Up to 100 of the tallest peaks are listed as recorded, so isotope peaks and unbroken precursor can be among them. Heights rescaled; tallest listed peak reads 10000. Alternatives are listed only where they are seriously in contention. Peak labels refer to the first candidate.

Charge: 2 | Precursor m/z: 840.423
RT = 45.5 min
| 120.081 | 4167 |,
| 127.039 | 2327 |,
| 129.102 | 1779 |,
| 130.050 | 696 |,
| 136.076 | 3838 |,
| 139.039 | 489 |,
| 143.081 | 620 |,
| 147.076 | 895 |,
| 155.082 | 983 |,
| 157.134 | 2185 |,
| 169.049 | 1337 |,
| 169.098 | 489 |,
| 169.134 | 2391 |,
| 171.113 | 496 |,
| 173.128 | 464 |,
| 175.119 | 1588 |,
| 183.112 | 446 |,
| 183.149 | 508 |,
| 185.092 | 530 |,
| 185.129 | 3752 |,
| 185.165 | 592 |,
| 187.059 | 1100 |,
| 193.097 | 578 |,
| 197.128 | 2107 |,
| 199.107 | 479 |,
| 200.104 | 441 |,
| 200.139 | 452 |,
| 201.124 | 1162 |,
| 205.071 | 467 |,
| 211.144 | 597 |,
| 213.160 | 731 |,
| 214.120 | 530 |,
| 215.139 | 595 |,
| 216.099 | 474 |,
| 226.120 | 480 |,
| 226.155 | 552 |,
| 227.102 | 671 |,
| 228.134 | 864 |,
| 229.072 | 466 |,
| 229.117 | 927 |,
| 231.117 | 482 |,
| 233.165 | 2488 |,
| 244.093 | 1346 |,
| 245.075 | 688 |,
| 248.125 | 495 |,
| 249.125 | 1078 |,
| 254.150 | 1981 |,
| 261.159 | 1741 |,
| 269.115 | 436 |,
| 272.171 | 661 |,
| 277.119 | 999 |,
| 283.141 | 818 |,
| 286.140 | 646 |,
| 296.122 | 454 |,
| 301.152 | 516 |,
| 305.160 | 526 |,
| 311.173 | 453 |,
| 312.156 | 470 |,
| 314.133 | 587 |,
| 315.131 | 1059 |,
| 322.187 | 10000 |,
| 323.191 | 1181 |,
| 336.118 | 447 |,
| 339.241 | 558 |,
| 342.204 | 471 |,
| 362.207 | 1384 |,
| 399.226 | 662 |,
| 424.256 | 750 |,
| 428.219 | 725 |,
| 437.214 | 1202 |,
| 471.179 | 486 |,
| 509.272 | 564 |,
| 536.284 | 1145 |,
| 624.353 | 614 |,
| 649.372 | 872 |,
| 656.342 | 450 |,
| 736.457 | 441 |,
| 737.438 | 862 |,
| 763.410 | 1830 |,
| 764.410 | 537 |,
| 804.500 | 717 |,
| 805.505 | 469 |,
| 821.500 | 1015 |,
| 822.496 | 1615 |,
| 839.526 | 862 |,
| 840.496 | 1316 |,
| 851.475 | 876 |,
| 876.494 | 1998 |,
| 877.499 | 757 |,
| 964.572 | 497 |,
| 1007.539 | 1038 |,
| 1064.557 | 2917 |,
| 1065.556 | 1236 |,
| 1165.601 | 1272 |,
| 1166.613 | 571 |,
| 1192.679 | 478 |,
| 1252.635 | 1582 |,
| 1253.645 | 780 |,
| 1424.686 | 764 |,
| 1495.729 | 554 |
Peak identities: 175.119: y1; 322.187: y2; 437.214: y3; 536.284: y4; 649.372: y5; 763.410: y6; 876.494: y7; 1007.539: y8; 1064.557: y9; 1165.601: y10; 1252.635: y11; 1424.686: y13; 1495.729: y14; 185.129: b2; 428.219: b5; 305.160: y2-NH3; 157.134: a2; 200.104: internal AAG; 244.093: internal AGD; 315.131: internal AAGD; 120.081: F immonium; 323.191: y2 iso1; 764.410: y6 iso1; 877.499: y7 iso1; 1065.556: y9 iso1; 1166.613: y10 iso1; 1253.645: y11 iso1
Assignment: IAAGDSTGMLNIVDFR [almost certain]
Chemical formula: C72H118N20O24S; Bonds covered: 13 of 15; Residues whose order the peaks leave open: I1-A2, G4-D5

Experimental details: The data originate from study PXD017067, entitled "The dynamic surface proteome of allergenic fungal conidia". Proteins were subjected to digestion with trypsin. MS used: Q Exactive.